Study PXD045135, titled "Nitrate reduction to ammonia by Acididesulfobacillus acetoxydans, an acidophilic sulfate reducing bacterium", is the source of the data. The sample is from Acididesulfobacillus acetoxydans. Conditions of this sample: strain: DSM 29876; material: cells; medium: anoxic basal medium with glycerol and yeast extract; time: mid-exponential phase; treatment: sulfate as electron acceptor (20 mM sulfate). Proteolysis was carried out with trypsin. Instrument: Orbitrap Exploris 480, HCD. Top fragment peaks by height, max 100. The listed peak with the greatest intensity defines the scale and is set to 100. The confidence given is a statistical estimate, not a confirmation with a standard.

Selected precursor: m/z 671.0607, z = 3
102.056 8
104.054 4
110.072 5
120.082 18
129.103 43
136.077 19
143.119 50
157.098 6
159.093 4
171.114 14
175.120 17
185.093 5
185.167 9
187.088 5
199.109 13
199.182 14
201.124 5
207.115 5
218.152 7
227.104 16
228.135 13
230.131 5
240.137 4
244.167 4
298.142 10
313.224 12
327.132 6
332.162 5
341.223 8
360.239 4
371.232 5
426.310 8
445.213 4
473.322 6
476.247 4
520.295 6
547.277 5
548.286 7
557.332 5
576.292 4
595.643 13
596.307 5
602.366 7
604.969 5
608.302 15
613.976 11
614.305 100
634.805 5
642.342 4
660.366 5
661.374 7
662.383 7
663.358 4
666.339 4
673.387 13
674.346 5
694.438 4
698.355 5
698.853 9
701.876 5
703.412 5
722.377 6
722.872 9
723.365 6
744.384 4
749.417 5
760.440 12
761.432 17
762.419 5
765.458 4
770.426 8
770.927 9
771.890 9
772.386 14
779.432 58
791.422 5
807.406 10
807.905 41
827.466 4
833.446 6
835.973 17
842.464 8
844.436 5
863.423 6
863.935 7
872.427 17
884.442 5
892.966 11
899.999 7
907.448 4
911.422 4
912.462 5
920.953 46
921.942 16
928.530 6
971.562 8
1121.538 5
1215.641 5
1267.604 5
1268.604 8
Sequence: GLGLLPDSGLVLRPEYRR
Confidence in the match: 90%
Mods: none
Theoretical neutral mass: 2010.1374 Da
Share of listed intensity explained: 24%
Bond coverage: 6 of 17
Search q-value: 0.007
Taxon: Acididesulfobacillus acetoxydans
Precursor neutral mass: 2010.160 Da
Order taken from the database: G1-L2, P6-D7, S8-R17
Annotated peaks: {"779.432": "y13++", "143.119": "a2", "136.077": "immonium Y", "175.120": "y1", "835.973": "y14++", "171.114": "b2", "673.387": "y11++", "228.135": "b3", "313.224": "a4", "770.927": "y13-NH3++", "341.223": "b4", "971.562": "y7-H2O", "770.426": "y13-H2O++", "102.056": "immonium E", "827.466": "y14-NH3++"}